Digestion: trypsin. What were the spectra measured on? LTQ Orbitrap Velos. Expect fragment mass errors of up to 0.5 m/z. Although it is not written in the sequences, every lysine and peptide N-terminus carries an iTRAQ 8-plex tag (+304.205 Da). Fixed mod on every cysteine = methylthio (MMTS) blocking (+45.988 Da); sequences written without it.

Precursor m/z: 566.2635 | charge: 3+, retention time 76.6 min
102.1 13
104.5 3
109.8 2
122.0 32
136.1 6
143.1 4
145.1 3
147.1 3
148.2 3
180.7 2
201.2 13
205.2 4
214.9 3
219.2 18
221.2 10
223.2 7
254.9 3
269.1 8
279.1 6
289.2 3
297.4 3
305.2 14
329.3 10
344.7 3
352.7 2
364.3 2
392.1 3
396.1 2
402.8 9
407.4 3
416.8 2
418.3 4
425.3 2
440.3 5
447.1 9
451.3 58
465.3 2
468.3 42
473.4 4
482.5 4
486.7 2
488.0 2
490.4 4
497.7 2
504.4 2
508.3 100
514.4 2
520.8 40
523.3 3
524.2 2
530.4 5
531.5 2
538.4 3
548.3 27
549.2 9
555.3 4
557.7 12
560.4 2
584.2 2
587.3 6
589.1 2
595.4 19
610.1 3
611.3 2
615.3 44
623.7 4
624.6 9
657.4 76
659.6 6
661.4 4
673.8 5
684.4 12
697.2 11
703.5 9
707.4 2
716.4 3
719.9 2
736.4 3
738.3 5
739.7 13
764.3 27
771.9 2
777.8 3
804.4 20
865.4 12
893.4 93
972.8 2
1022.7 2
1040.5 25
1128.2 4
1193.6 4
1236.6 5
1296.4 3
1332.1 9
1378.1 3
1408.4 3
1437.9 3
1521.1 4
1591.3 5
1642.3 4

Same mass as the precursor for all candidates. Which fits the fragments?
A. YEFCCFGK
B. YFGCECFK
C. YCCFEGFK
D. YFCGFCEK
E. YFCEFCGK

Answer: E, YFCEFCGK.

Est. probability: 99%
Annotation: 136.1 [Imm-Y], 329.3 [y3++], 402.8 [y4++], 440.3 [a1], 447.1 [b4++], 451.3 [y1], 468.3 [b1], 490.4 [y2-H2O], 508.3 [y2], 520.8 [b5++], 587.3 [a2], 595.4 [b6++], 615.3 [b2 or y7++], 623.7 [b7++], 657.4 [y3], 736.4 [a3], 764.3 [b3], 804.4 [y4], 865.4 [a4], 893.4 [b4], 1040.5 [b5]